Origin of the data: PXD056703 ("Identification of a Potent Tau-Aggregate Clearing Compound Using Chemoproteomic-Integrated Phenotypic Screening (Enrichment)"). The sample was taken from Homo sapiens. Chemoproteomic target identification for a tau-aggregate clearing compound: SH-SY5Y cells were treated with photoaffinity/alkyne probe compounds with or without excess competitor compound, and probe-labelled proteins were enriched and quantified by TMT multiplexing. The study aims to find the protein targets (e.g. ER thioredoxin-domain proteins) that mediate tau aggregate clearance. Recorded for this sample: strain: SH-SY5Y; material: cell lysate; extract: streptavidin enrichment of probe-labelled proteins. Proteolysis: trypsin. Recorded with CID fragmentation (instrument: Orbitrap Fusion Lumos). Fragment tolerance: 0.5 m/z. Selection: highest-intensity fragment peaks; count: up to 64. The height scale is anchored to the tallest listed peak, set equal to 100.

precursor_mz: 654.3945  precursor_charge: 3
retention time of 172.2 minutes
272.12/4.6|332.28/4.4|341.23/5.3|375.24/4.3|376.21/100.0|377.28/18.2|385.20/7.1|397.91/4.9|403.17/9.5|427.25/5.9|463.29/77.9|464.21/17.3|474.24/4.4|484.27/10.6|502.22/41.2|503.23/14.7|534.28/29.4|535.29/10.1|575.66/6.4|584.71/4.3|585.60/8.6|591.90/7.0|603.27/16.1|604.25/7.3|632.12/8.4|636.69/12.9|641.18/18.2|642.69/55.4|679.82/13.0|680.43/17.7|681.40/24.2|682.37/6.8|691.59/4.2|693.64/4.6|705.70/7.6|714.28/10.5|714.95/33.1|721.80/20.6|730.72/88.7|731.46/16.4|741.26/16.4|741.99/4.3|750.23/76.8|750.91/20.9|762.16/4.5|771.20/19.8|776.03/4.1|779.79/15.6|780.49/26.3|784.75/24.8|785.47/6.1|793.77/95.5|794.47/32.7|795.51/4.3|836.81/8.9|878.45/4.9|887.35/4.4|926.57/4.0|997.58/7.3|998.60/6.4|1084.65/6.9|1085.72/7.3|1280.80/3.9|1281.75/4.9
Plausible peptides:
1. GMTLVTPLQLLLFASK[+229.1629] - 99%
Molecular formula: C89[13C]4H158N19[15N]O23S; Mass error: -0.9 ppm; Share of listed intensity explained: 69%; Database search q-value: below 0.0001; From protein: ATP-dependent RNA helicase A (DHX9, Q08211); Order not fixed by the main ion series: G1-T3, P7-L11
Peaks accounted for: y1 +K[+229.1629] (376.21); y2 +S (463.29); y3 +A (534.28); y4 +F (681.40); y4^2 (341.23); y5 +L (794.47); y5^2 (397.91); y10^2 (680.43); y11^2 +T (730.72); y12^2 +V (780.49); y13^2 +L (836.81); b4 (403.17); b5 +V (502.22); b6 +T (603.27); b12 (1280.80); b12^2 (641.18); b13^2 +F (714.28); b14^2 +A (750.23); b15^2 +S (793.77); y12-H2O^2 (771.20); b3-H2O (272.12); b4-H2O (385.20); b5-H2O (484.27); a5 (474.24); y1 iso1 (377.28); y2 iso1 (464.21); b5 iso1 (503.23); y3 iso1 (535.29); b6 iso1 (604.25); y5 iso1 (795.51)